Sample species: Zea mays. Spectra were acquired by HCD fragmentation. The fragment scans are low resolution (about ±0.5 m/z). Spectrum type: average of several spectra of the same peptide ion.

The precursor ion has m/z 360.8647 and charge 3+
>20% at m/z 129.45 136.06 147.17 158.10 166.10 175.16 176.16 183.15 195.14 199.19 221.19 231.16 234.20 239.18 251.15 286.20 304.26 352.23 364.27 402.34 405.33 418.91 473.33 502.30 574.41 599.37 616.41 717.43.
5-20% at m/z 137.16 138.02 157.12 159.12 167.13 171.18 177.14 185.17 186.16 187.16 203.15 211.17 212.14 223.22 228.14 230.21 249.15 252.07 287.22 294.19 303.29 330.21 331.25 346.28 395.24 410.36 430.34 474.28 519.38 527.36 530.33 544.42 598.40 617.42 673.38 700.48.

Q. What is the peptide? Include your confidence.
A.
  LIHTPNTER [0.98]

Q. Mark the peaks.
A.
mz,ion
175.16,y1
286.20,y2-18
304.26,y2
346.28,b3-18
364.27,b3
405.33,y3
519.38,y4
544.42,b5-18
616.41,y5
617.42,y5 M+1
717.43,y6